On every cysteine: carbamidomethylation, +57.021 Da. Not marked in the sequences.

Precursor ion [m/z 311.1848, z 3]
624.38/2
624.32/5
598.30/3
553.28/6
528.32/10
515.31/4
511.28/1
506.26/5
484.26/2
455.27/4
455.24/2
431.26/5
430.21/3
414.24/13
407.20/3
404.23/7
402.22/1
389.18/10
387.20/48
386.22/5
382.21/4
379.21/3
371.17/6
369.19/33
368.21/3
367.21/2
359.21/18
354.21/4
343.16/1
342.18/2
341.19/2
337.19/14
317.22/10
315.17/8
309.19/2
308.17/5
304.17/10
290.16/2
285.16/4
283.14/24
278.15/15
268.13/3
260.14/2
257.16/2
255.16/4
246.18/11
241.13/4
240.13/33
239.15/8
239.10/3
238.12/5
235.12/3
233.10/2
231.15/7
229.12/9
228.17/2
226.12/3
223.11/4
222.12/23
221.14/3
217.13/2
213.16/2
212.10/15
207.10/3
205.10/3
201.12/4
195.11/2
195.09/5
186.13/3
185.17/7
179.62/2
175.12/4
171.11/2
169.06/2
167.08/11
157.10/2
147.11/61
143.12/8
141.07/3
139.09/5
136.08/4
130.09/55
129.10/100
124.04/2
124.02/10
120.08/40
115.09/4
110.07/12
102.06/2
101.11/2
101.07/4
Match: QKFPNAVK (0.99)
Modifications: none | Theoretical neutral mass: 930.5287 Da | Mass error: +4.1 ppm | Matched intensity: 55% | Cleavages seen: 6 of 7 | Source protein: peptidylprolyl isomerase (HMPREF9195_00363, A0AA87TFK2)
Ion assignments: [(129.10, "y1-H2O"), (147.11, "y1"), (130.09, "y1-NH3"), (387.20, "b3-NH3"), (120.08, "imm F"), (240.13, "b2-NH3"), (283.14, "int PNA"), (414.24, "y4-NH3"), (246.18, "y2"), (528.32, "y5"), (317.22, "y3"), (239.15, "b2-H2O"), (404.23, "b3"), (431.26, "y4"), (386.22, "b3-H2O"), (382.21, "int PNAV"), (285.16, "int NAV"), (101.07, "a1"), (430.21, "int FPNA"), (598.30, "b5-NH3"), (257.16, "b2"), (228.17, "y2-H2O"), (101.11, "imm K"), (484.26, "b4-NH3")]

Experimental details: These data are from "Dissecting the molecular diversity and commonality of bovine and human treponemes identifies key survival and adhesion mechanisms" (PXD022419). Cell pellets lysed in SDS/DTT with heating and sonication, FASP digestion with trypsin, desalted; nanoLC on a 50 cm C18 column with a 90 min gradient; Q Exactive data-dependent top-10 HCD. Experimental condition: material: cell pellet. Proteolysis: trypsin. Tandem mass spectra were obtained on Q Exactive.